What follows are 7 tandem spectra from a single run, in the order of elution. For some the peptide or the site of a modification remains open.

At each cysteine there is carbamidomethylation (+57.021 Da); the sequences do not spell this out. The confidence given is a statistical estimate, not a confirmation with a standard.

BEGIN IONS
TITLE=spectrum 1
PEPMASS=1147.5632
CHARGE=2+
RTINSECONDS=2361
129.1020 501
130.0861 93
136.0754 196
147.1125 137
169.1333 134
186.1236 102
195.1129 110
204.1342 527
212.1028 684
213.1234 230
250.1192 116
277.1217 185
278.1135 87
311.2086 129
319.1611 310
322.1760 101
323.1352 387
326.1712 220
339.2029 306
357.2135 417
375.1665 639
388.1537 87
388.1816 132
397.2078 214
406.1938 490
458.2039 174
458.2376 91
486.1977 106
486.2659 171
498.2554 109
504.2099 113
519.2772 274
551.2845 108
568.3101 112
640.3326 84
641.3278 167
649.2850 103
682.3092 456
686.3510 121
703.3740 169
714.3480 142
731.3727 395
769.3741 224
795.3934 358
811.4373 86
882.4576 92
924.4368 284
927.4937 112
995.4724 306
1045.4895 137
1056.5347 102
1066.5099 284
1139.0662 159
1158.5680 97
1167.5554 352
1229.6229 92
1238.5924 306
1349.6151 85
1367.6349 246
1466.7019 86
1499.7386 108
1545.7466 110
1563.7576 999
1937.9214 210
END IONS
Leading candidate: KVEPNYPVEATAAEIM[+31.9898]LSDGK
Posterior probability: 90%
Other contenders: -
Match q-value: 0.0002
Peak labels: 1563.76 -> y15 | 212.10 -> int. PN | 375.17 -> int. PNY | 204.13 -> y2 | 129.10 -> y1-18 | 406.19 -> y4 | 682.31 -> y6 | 357.21 -> b3 | 731.37 -> b6 | 795.39 -> y7 | 1167.56 -> y11 | 319.16 -> y3 | 1238.59 -> y12 | 339.20 -> b3-18 | 995.47 -> y9 | 924.44 -> y8 | 1066.51 -> y10 | 519.28 -> y5 | 1367.63 -> y13 | 326.17 -> int. VEP | 397.21 -> int. PVEA | 1937.92 -> y18 | 136.08 -> imm Y | 277.12 -> int. IM[+31.9898] | 703.37 -> a6 | 641.33 -> b12-18^2+ | 714.35 -> b6-17 | 147.11 -> y1 | 388.18 -> y4-18 | 250.12 -> int. NY-28 | 504.21 -> int. EPNY | 927.49 -> b8 | 568.31 -> b5 | 1545.75 -> y15-18 | 498.26 -> int. PVEAT | 1499.74 -> b14 | 551.28 -> b5-17 | 1056.53 -> b9 | 186.12 -> y2-18 | 130.09 -> y1-17 | 278.11 -> int. NY | 1466.70 -> y14 | 1349.62 -> y13-18

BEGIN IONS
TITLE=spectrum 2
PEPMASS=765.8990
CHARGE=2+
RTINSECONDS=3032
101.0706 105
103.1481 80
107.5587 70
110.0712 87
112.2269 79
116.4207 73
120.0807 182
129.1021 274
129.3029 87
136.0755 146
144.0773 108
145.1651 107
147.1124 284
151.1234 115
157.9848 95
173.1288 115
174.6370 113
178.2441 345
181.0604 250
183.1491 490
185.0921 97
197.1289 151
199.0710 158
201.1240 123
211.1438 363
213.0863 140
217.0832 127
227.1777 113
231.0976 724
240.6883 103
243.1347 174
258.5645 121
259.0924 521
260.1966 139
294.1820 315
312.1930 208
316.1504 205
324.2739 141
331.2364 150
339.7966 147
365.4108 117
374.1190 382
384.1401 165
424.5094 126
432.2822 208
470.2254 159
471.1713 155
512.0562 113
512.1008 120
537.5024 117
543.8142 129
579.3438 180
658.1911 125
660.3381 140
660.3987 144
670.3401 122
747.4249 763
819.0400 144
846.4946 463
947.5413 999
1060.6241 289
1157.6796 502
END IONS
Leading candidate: no reliable match

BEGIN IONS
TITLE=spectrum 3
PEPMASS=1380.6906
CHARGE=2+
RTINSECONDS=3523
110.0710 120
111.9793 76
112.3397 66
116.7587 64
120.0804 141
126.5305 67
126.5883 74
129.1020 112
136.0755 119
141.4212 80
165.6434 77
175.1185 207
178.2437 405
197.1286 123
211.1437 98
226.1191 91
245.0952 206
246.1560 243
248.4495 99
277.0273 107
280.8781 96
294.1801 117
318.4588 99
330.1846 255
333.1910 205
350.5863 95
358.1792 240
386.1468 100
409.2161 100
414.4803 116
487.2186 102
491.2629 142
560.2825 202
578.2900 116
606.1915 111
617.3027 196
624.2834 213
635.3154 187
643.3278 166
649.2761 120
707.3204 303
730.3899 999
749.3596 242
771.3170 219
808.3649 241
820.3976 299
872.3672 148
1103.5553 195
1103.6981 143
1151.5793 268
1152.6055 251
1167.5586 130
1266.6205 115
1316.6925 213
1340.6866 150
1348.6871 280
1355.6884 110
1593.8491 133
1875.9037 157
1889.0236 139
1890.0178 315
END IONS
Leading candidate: [+42.0106]-MALEHM[+15.9949]TPVVLLTDAFIANGSSAWK
Posterior probability: 85%
Other contenders: -
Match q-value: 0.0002
Peak labels: 707.32 -> b6-64 | 820.40 -> y8 | 1348.69 -> prec-64^2+ | 1151.58 -> y11 | 330.18 -> a3 | 749.36 -> y7 | 808.36 -> b7-64 | 358.18 -> b3 | 771.32 -> b6 | 624.28 -> b5 | 245.10 -> b2 | 333.19 -> y2 | 560.28 -> y5-18 | 617.30 -> y6-18 | 1103.56 -> b10-64 | 635.32 -> y6 | 872.37 -> b7 | 491.26 -> y4 | 120.08 -> imm F | 1889.02 -> y18 | 1593.85 -> y15 | 1167.56 -> b10 | 110.07 -> imm H | 578.29 -> y5 | 1266.62 -> y12 | 129.10 -> y1-18 | 487.22 -> b4

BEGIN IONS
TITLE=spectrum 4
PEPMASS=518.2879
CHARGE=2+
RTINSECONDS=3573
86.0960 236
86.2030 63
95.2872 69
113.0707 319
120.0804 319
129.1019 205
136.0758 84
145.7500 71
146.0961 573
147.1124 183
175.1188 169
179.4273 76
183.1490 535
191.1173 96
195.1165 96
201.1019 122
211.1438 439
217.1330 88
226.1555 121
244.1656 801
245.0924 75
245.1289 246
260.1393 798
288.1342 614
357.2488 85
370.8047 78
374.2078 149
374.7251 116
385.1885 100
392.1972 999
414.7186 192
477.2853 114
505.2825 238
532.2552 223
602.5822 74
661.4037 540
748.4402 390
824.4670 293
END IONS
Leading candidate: [+26.0157]-FNPFFIPK
Posterior probability: 90%
Other contenders: -
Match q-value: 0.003; Protein's organism: Prevotella intermedia
Peak labels: 392.20 -> int. PFF | 244.17 -> y2 | 260.14 -> a2 | 288.13 -> b2 | 146.10 -> a1 | 183.15 -> int. IP-28 | 211.14 -> int. IP | 748.44 -> y6 | 120.08 -> imm F | 245.13 -> int. PF | 505.28 -> int. PFFI | 86.10 -> imm L/I | 532.26 -> b4 | 129.10 -> y1-18 | 147.11 -> y1 | 226.16 -> y2-18 | 374.73 -> y6^2+ | 385.19 -> b3 | 217.13 -> int. PF-28 | 357.25 -> y3

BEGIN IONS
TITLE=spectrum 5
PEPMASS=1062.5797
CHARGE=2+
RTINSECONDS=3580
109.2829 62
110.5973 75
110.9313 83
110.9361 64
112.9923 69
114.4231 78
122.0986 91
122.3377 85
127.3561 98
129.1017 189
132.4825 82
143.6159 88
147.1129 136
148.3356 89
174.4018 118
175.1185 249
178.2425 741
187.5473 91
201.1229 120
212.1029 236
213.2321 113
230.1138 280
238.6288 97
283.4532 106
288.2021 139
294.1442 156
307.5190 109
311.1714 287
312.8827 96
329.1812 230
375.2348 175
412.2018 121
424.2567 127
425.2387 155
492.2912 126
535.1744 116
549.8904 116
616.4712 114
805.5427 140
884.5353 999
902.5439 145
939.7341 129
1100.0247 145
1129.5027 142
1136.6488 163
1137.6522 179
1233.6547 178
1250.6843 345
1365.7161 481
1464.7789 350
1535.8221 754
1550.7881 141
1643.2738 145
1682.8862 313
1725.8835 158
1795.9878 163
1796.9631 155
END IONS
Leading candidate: QTVLFAVDNAYW[+15.9949]LIVSLR
Posterior probability: 70%
Other contenders: -
Peak labels: 884.54 -> y7-18 | 1535.82 -> y13 | 1365.72 -> y11 | 1464.78 -> y12 | 1250.68 -> y10 | 1682.89 -> y14 | 311.17 -> b3-18 | 230.11 -> b2 | 175.12 -> y1 | 212.10 -> b2-18 | 329.18 -> b3 | 1137.65 -> y9 isotope | 1233.65 -> y10-17 | 375.23 -> y3 | 1795.99 -> y15 | 1136.65 -> y9 | 425.24 -> b4-17 | 902.54 -> y7 | 288.20 -> y2 | 424.26 -> b4-18 | 201.12 -> int. TV

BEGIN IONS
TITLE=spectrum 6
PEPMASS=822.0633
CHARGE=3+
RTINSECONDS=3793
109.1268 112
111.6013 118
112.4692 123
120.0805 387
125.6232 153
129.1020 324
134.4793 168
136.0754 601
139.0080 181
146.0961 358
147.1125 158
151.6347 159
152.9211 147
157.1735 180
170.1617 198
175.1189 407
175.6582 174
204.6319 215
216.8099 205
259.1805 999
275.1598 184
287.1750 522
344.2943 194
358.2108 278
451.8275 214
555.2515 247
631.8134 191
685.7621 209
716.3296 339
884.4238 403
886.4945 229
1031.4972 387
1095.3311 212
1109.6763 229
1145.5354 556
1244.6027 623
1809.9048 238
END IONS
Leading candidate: [+26.0157]-LFAENDIDYLVNFAAESHVDR
Posterior probability: 40%
Other contenders: -
Peak labels: 259.18 -> a2 | 1244.60 -> y11 | 136.08 -> imm Y | 1145.54 -> y10 | 287.18 -> b2 | 175.12 -> y1 | 884.42 -> y8 | 120.08 -> imm F | 1031.50 -> y9 | 716.33 -> b6 | 358.21 -> b3

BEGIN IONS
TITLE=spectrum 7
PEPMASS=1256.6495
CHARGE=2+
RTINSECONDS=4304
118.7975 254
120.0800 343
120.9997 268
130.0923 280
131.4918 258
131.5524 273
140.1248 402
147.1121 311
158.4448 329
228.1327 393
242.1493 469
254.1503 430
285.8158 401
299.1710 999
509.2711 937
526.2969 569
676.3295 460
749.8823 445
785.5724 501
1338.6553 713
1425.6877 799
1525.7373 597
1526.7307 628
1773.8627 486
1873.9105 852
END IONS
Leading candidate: IQGLNITFVTSAQ[+0.9840]TDEEGYALLK
Posterior probability: 70%
Other contenders: -
Peak labels: 299.17 -> b3 | 509.27 -> b5-17 | 1873.91 -> y17 | 1425.69 -> y13 | 1338.66 -> y12 | 1526.73 -> y14 | 526.30 -> b5 | 242.15 -> b2 | 228.13 -> int. LN | 120.08 -> imm F | 147.11 -> y1

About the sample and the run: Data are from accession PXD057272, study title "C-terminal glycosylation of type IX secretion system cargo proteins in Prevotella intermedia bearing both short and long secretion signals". The biological source of the sample is Prevotella intermedia ATCC 25611 = DSM 20706. Sample details: strain: ATCC 25611; medium: brain-heart infusion and tryptic soy broth with hemin, vitamin K and cysteine; time: 24 h growth. Protein digestion was performed with trypsin. Spectra were acquired on Orbitrap Fusion Lumos.